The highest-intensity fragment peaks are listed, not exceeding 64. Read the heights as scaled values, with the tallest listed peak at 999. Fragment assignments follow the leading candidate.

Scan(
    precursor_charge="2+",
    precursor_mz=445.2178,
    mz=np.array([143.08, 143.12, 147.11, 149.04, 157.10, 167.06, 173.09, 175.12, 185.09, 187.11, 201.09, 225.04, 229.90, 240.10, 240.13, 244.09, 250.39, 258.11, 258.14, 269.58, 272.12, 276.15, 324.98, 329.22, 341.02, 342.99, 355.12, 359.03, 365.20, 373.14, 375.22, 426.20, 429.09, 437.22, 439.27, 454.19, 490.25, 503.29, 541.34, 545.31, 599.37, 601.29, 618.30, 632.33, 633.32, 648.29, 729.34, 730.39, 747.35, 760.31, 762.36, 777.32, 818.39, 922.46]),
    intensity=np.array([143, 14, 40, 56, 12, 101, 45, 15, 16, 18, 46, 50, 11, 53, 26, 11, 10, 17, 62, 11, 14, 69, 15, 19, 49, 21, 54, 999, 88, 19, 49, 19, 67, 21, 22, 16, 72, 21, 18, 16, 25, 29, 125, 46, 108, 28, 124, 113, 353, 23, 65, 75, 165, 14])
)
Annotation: b2 (143.08); y1 (147.11); y2-18 (258.14); b3 (272.12); y2 (276.15); int(EQD-18) (355.12); int(EQD) (373.14); y3 (375.22); y4 (490.25); y5-17 (601.29); y5 (618.30); y6-18 (729.34); y6 (747.35); y7 (818.39)
Interpretation: AAEQDVEK - 99%
Modified residues: none; Formula: C36H60N10O16; Error: +2.4 ppm; Bonds covered: 7 of 7; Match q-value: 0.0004; Measured neutral mass: 888.421 Da; Termini: one end was not made by the enzyme

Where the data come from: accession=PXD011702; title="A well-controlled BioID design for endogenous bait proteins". Organism of origin: Homo sapiens. Proteins were proteolysed with trypsin. Instrument of acquisition: Q Exactive. Multiply charged fragments may be listed at their singly charged m/z, since the data were charge-deconvoluted.